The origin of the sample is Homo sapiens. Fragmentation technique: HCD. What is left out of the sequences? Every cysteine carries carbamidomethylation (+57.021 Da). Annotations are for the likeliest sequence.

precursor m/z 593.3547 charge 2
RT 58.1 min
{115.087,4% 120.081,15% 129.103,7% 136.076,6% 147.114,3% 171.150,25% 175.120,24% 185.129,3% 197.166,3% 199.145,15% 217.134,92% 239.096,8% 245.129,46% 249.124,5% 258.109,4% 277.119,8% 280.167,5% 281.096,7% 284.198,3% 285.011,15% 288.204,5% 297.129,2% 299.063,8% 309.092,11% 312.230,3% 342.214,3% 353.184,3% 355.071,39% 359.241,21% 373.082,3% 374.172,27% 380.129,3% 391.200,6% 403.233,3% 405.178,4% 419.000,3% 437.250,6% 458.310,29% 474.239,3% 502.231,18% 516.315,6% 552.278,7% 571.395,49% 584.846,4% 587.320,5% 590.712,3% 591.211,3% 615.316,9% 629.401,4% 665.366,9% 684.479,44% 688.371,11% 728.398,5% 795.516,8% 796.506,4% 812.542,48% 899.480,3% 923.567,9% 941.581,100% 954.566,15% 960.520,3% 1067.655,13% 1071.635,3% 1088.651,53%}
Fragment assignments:
120.08 → imm F
175.12 → y(1)
185.13 → internal-AL
217.13 → a(2)
245.13 → b(2)
249.12 → internal-FE-CO
258.11 → internal-EQ
277.12 → internal-FE
284.20 → internal-LVA
288.20 → y(2)
342.21 → y(3)-NH3
359.24 → y(3)
374.17 → b(3)
405.18 → internal-FEQ
458.31 → y(4)
474.24 → a(4)
502.23 → b(4)
571.40 → y(5)
584.85 → precursor-NH3++
587.32 → a(5)
615.32 → b(5)
684.48 → y(6)
728.40 → b(6)
795.52 → y(7)-NH3
812.54 → y(7)
923.57 → y(8)-H2O
941.58 → y(8)
1088.65 → y(9)
Candidates:
#1 PFEQLLVALR: 99%
Modifications: none
Elemental formula: C56H92N14O14
Calculated mass: 1184.6917 Da
Precursor mass error: +2.6 ppm
Order not shown by the fragments: none